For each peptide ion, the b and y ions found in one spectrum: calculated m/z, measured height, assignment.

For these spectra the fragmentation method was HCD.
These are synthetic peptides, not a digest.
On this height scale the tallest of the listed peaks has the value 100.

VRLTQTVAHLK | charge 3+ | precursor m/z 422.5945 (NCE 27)
147.11:23 [y1], 199.13:3 [y3++], 234.65:7 [y4++], 235.66:5 [b4++], 256.18:11 [b2], 260.20:18 [y2]
284.18:8 [y5++], 299.69:7 [b5++], 334.71:7 [y6++], 350.21:10 [b6++], 369.26:7 [b3], 397.26:22 [y3]
468.29:100 [y4], 470.31:42 [b4], 503.79:4 [b9++], 560.34:6 [b10++], 567.36:58 [y5], 583.85:9 [y10++]
598.37:45 [b5], 668.41:56 [y6], 699.41:38 [b6], 798.48:4 [b7], 869.52:8 [b8]

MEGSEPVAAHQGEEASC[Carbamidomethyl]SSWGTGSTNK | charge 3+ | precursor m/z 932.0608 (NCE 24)
147.11:2 [y1], 261.09:32 [b2], 261.16:2 [y2], 318.11:10 [b3], 362.20:3 [y3], 405.14:8 [b4]
449.24:2 [y4], 506.26:7 [y5], 534.19:18 [b5], 569.25:2 [b11++], 592.75:3 [y11++], 607.30:5 [y6]
636.27:1 [y12++], 662.29:1 [b13++], 664.33:20 [y7], 726.81:3 [b14++], 730.31:3 [b7], 762.33:6 [b15++]
801.34:1 [b8], 805.84:5 [b16++], 850.41:15 [y8], 872.38:1 [b9], 885.86:3 [b17++], 893.37:2 [y17++]
929.37:3 [b18++], 937.44:10 [y9], 961.90:7 [y18++], 972.89:1 [b19++], 997.42:7 [y19++], 1009.44:1 [b10]
1024.47:14 [y10], 1032.94:11 [y20++], 1065.93:1 [b20++], 1082.47:2 [y21++], 1131.00:100 [y22++], 1144.96:1 [b22++]
1184.50:8 [y11], 1195.52:12 [y23++], 1239.04:8 [y24++], 1267.55:68 [y25++], 1271.53:11 [y12], 1323.56:6 [b13]
1324.53:2 [b26++], 1332.07:12 [y26++], 1342.57:5 [y13], 1452.61:1 [b14], 1471.61:2 [y14], 1523.64:1 [b15]
1610.68:1 [b16], 1657.68:2 [y16]

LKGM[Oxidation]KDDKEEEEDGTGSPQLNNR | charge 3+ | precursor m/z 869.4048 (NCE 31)
175.12:8 [y1], 242.19:17 [b2], 289.16:4 [y2], 371.20:29 [y6++], 403.20:17 [y3], 516.29:12 [y4]
595.79:8 [b10++], 644.35:4 [y5], 660.31:12 [b11++], 724.83:12 [b12++], 741.40:100 [y6], 773.34:4 [y14++]
782.35:25 [b13++], 804.39:4 [b7], 810.86:8 [b14++], 828.43:25 [y7], 861.38:17 [b15++], 885.45:62 [y8]
889.89:4 [b16++], 901.91:12 [y16++], 933.41:21 [b17++], 959.42:4 [y17++], 986.50:17 [y9], 1043.52:46 [y10]
1158.55:29 [y11], 1183.01:12 [y21++], 1287.59:12 [y12], 1416.64:4 [y13]

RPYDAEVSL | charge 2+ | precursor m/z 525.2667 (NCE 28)
132.10:28 [y1], 219.13:82 [y2], 254.16:2 [b2], 318.20:4 [y3], 366.67:8 [b6++], 416.20:6 [b7++]
459.72:13 [b8++], 532.25:7 [b4], 603.29:11 [b5], 732.33:100 [b6], 831.40:98 [b7], 918.43:33 [b8]

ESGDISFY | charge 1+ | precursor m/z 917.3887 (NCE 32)
182.08:16 [y1], 217.08:13 [b2], 274.10:9 [b3], 329.15:29 [y2], 389.13:100 [b4], 502.21:20 [b5]
589.25:10 [b6]

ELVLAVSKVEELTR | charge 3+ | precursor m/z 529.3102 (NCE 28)
175.12:2 [y1], 243.13:17 [b2], 276.17:2 [y2], 342.20:6 [b3], 389.25:3 [y3], 437.75:6 [y7++]
481.27:29 [y8++], 518.29:5 [y4], 530.80:48 [y9++], 566.32:100 [y10++], 622.86:77 [y11++], 647.34:13 [y5]
672.40:43 [y12++], 728.94:2 [y13++], 746.40:14 [y6], 874.50:3 [y7], 961.53:9 [y8], 1060.60:1 [y9]
1131.64:2 [y10]

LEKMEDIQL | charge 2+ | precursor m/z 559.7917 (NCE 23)
132.10:27 [y1], 243.13:61 [b2], 260.16:43 [y2], 371.23:4 [b3], 373.24:5 [y3], 373.67:9 [b6++]
430.22:22 [b7++], 438.73:35 [y7++], 488.27:2 [y4], 494.24:79 [b8++], 502.27:6 [b4], 631.31:18 [b5]
746.34:53 [b6], 748.35:2 [y6], 859.42:100 [b7], 876.45:31 [y7], 987.48:36 [b8], 1005.49:10 [y8]

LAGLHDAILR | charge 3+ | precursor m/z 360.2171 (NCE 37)
175.12:54 [y1], 185.13:9 [b2], 242.15:1 [b3], 288.20:10 [y2], 362.71:48 [y6++], 401.29:10 [y3]
472.32:78 [y4], 587.35:100 [y5], 607.32:1 [b6], 724.41:24 [y6]

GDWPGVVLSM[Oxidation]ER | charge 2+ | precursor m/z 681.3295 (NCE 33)
173.06:2 [b2], 175.12:9 [y1], 304.16:4 [y2], 359.14:10 [b3], 451.20:7 [y3], 456.19:6 [b4]
502.27:100 [y9++], 513.21:2 [b5], 538.23:40 [y4], 595.31:12 [y10++], 612.28:5 [b6], 651.31:64 [y5]
711.35:2 [b7], 750.38:76 [y6], 849.45:18 [y7], 906.47:47 [y8], 1003.52:64 [y9]